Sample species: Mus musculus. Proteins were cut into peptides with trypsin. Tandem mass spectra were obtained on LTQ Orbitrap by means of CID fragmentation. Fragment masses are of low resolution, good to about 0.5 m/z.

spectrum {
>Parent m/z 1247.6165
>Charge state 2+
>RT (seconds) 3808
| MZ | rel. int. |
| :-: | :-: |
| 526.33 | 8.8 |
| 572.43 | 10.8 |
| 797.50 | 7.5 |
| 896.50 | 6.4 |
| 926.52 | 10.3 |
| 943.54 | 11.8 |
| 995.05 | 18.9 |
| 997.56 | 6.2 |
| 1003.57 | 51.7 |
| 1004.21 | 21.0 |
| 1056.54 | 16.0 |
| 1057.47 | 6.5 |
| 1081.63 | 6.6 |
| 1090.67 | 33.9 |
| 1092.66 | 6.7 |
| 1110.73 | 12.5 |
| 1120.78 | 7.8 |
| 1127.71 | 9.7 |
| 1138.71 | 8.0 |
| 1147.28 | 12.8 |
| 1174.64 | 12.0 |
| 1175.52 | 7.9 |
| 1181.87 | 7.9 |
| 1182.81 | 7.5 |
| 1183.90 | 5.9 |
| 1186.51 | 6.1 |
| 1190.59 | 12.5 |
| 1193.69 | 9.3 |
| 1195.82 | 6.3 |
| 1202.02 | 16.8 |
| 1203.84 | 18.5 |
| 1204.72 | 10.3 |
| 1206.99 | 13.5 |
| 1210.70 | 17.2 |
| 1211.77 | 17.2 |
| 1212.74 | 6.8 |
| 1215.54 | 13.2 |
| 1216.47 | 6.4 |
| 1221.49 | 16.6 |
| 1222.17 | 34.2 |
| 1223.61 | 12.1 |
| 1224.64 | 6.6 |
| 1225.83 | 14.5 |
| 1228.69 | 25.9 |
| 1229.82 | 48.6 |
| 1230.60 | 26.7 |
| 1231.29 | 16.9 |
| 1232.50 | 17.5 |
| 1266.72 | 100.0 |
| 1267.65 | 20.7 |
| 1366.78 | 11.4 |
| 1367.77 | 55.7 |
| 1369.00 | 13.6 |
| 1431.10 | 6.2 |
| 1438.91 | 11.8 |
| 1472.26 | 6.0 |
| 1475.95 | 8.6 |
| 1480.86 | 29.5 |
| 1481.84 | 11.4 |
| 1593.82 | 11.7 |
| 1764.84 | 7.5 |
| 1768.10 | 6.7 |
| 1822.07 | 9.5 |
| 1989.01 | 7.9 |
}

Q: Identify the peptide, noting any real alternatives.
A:
- NSLC[Propionamide]PSGGNILTPLLQQDC[Carbamidomethyl]HQK | highly likely

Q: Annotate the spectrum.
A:
y4	572.43
y7	943.54
y8	1056.54
y10	1266.72
y11	1367.77
y12	1480.86
y13	1593.82
y15	1764.84
y16	1822.07
y18^2	1003.57
y19^2	1090.67
y20^2	1147.28
y21^2	1190.59
b11	1127.71
b12	1228.69
b14	1438.91
b21^2	1174.64
y7-NH3	926.52
y18-NH3	1989.01
y19-H2O^2	1081.63
y21-H2O^2	1181.87
b10-NH3	997.56
b12-H2O	1210.70
b20^2 or b11-NH3	1110.73
y8 iso1	1057.47
y10 iso1	1267.65
y12 iso1	1481.84

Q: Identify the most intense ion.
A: The peak at m/z 1266.72 is y10: the last 10 residues (PLLQQDCHQK), charge 1+.